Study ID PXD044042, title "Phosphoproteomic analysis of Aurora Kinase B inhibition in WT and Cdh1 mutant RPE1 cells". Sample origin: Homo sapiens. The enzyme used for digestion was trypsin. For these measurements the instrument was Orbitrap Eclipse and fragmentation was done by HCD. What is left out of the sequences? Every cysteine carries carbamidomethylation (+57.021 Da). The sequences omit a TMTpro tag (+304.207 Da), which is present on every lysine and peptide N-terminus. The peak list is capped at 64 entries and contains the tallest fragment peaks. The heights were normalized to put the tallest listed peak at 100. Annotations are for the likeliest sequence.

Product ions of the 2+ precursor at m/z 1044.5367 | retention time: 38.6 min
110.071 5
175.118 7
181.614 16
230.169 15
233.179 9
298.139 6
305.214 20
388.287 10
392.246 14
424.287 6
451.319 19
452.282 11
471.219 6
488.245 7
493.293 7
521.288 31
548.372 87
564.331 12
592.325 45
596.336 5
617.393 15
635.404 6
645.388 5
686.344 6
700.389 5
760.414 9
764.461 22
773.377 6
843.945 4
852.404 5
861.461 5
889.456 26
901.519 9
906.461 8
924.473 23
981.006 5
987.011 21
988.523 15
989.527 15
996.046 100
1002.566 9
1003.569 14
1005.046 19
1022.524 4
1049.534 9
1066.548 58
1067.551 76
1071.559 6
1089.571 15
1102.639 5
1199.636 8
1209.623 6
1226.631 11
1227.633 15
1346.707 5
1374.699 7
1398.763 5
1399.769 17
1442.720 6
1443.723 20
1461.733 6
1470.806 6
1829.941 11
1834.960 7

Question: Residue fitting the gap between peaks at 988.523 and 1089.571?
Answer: The step is 101.048; threonine (T) has residue mass 101.048 and matches it.

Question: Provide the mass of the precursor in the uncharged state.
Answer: 2087.059 Da; that is (m/z − 1.00728) times 2.

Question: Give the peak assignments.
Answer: {"y1 +K": 451.319, "y2 +P": 548.372, "b1 +S": 392.246, "b2 +E": 521.288, "b3 +A": 592.325, "b5 +PA": 760.414, "b6 +E": 889.456, "b7 +V": 988.523, "b8 +T": 1089.571, "b9 +H": 1226.631, "y3-H3PO4": 617.393, "y4-H3PO4": 764.461, "y5-H3PO4": 901.519, "y6-H3PO4": 1002.566, "y10-H3PO4": 1398.763, "b8-H2O": 1071.559, "b11-H3PO4": 1442.720, "a2": 493.293, "a3": 564.331, "a6": 861.461, "internal EAP": 298.139, "H immonium": 110.071, "tag ion": 305.214, "b7 M+1": 989.527, "b9 M+1": 1227.633}

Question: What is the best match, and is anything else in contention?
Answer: SEAPAEVTHFS[Phospho]PK
Reliability: very high

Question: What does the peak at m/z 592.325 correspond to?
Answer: You are looking at b3 at m/z 592.325, which corresponds to the first 3 residues (SEA), charge 1+.

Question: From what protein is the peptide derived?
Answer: Tetratricopeptide repeat protein 33 (TTC33, Q6PID6), residues 187 to 199.

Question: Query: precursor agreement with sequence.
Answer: A theoretical m/z of 1044.5366 puts the error at +0.1 ppm.